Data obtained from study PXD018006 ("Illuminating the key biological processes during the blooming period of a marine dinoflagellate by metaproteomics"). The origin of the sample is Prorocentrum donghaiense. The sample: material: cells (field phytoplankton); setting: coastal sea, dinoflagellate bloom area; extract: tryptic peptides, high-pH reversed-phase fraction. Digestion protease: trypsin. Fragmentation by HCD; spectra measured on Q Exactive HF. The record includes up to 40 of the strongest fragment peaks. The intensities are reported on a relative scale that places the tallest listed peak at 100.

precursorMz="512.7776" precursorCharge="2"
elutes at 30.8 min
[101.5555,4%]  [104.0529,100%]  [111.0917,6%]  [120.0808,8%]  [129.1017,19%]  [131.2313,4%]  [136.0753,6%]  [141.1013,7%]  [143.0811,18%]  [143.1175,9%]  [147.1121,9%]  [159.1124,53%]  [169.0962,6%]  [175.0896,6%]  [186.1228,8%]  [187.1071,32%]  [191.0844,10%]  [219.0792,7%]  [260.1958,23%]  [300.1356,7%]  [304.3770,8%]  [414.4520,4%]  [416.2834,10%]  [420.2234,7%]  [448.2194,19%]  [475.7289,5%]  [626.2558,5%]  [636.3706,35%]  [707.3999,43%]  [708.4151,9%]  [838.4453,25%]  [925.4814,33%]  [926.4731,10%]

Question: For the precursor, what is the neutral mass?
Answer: Applying (m/z − 1.00728) × 2 yields 1023.541 Da.

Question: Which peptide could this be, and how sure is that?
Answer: VSMAGYGVIK
Probability: 99%

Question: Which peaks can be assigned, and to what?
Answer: 104.05 imm(M), 129.10 y1-H2O, 136.08 imm(Y), 147.11 y1, 159.11 a2, 169.10 b2-H2O, 187.11 b2, 191.08 SM-CO internal, 219.08 SM internal, 260.20 y2, 300.14 b3-H2O, 416.28 y4, 636.37 y6, 707.40 y7, 838.45 y8, 925.48 y9

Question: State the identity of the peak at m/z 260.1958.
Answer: m/z 260.1958 is identified as y2, representing the last 2 residues (IK), charge 1+.

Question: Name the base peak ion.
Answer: The ion imm(M) accounts for m/z 104.0529: the immonium ion of methionine.